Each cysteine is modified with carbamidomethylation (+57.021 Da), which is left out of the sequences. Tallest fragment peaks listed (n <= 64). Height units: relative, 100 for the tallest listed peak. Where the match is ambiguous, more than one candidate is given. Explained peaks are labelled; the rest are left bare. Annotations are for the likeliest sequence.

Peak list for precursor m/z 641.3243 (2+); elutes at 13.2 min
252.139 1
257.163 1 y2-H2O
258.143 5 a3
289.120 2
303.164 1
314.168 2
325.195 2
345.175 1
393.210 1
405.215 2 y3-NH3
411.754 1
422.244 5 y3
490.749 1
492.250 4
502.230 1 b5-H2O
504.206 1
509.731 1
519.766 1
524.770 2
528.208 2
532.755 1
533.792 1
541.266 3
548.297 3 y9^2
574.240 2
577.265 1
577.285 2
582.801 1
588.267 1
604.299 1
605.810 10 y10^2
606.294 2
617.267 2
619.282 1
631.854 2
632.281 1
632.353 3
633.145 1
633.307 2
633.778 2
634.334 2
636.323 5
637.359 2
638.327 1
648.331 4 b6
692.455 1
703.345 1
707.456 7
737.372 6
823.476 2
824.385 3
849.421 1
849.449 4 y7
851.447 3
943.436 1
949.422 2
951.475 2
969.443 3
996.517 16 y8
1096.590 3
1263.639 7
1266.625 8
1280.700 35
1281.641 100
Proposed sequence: AN[+0.9840]VFSKPDFQK
Probability correct: 99%
Other possibilities: none found
Modified residues: deamidation on N2
Chemical formula: C59H88N14O18
Calculated monoisotopic mass: 1280.6401 Da
Matched intensity: 17%
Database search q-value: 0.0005
Source protein: Thioredoxin domain (Amuc_0147, B2ULU7)
Location: 59-69
Protein's organism: Akkermansia muciniphila
Order taken from the database: S5-K6, P7-D8, F9-K11

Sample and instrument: Source species: Akkermansia muciniphila ATCC BAA-835. Peptides were generated by digestion with trypsin. The instrument was timsTOF Pro.